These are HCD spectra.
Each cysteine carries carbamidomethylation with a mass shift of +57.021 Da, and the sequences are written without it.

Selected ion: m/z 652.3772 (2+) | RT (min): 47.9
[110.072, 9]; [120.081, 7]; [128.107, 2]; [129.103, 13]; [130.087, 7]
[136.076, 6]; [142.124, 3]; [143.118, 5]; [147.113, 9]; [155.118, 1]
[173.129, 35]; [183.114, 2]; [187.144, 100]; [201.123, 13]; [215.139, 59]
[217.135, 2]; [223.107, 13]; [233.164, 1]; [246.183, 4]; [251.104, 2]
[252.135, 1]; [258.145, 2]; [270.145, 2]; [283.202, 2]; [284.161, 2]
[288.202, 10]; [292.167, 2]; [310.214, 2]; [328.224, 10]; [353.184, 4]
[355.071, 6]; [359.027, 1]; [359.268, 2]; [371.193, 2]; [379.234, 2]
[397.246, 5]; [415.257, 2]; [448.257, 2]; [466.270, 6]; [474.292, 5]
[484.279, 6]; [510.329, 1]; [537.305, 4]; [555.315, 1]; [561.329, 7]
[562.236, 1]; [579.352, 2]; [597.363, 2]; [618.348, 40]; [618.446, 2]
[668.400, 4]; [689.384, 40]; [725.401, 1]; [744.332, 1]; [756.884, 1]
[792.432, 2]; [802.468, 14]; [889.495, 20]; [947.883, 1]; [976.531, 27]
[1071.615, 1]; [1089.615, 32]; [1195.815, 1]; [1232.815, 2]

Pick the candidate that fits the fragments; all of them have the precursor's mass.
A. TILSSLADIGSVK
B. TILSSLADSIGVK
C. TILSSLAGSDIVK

C, that is, TILSSLAGSDIVK.

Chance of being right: 99%
Labelled peaks:
147.113: y(1)
246.183: y(2)
359.268: y(3)
474.292: y(4)
561.329: y(5)
618.348: y(6)
689.384: y(7)
802.468: y(8)
889.495: y(9)
976.531: y(10)
1089.615: y(11)
215.139: b(2)
328.224: b(3)
415.257: b(4)
129.103: y(1)-H2O
130.087: y(1)-NH3
1071.615: y(11)-H2O
310.214: b(3)-H2O
397.246: b(4)-H2O
484.279: b(5)-H2O
597.363: b(6)-H2O
668.400: b(7)-H2O
187.144: a(2)
173.129: int. LS-CO
183.114: int. LS-H2O
201.123: int. LS